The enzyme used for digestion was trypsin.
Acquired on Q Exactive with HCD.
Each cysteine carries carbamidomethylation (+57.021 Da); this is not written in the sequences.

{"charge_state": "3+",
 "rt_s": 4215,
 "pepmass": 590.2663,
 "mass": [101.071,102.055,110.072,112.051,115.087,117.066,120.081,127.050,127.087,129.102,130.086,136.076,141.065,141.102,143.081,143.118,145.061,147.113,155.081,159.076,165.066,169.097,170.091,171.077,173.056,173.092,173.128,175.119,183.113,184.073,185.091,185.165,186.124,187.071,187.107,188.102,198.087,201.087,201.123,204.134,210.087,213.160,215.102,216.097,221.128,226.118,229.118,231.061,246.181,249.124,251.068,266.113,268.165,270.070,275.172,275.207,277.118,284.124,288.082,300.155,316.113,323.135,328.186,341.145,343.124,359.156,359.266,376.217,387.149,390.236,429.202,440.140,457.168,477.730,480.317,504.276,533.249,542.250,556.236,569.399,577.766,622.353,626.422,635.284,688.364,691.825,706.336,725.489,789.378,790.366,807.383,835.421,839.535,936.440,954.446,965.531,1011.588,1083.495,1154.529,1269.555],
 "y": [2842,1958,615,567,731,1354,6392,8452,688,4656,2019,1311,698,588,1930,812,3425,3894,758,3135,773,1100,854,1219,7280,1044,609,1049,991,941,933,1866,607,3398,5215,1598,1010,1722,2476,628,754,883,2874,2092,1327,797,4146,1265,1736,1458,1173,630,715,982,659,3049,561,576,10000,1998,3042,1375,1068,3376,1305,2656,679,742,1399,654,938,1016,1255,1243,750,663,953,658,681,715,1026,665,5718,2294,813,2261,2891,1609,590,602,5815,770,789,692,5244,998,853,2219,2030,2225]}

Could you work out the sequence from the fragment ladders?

Precursor m/z = 590.2663, charge = 3+, neutral mass = 1767.777 Da.

y series, C-terminal end first, starting from the mass of water plus a proton (19.018):
y1 147.113: +128.095 = K
y2 275.207: +128.094 = K
y3 390.236: +115.029 = D
y4 504.276: +114.040 = N
y6 706.336: +202.060 = a gap that may be A + M, or D + S (this step gives no order)
y7 807.383: +101.047 = T
y8 954.446: +147.063 = F
y9 1083.495: +129.049 = E
y10 1154.529: +71.034 = A
y11 1269.555: +115.026 = D
From: last y ion; to: whole peptide (MH+); difference: 499.23 = an open gap

b fragments, read from the N-terminus, starting with one proton (1.007):
b2 173.056: +172.049 = a gap that may be D + G (this step gives no order)
b3 288.082: +115.026 = D
b4 387.149: +99.067 = V

b 387.149 plus y 1269.555 differs from the neutral mass plus two protons by 113.09 = L/I

Sequence with mass gaps: [172.049 Da]DVLDAEFT[202.060 Da]NDKK. I and L are not distinguished.

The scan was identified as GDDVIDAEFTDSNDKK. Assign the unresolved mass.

172.049: GD, 172.048 by calculation
202.060: DS, 202.059 by calculation
The peptide's calculated mass is 1767.780 Da.

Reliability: confident, 99%
Peak assignments: [(147.113, "y1"), (275.207, "y2"), (390.236, "y3"), (504.276, "y4"), (706.336, "y6"), (807.383, "y7"), (954.446, "y8"), (477.730, "y8++"), (1083.495, "y9"), (542.250, "y9++"), (1154.529, "y10"), (577.766, "y10++"), (1269.555, "y11"), (635.284, "y11++"), (691.825, "y12++"), (173.056, "b2"), (288.082, "b3"), (387.149, "b4"), (129.102, "y1-H2O"), (130.086, "y1-NH3"), (187.107, "y3-NH3++"), (789.378, "y7-H2O"), (936.440, "y8-H2O"), (533.249, "y9-H2O++"), (270.070, "b3-H2O"), (145.061, "a2"), (359.156, "a4"), (159.076, "int(DA-CO)"), (173.092, "int(AE-CO)"), (185.165, "int(VI-CO)"), (187.071, "int(DA)"), (201.087, "int(AE)"), (201.123, "int(ID-CO)"), (213.160, "int(VI)"), (215.102, "int(DV)"), (221.128, "int(FT-CO)"), (229.118, "int(ID)"), (231.061, "int(DD)"), (249.124, "int(FT)"), (277.118, "int(EF)"), (300.155, "int(IDA)"), (316.113, "int(DAE)"), (328.186, "int(DVI)"), (102.055, "imm E"), (120.081, "imm F")]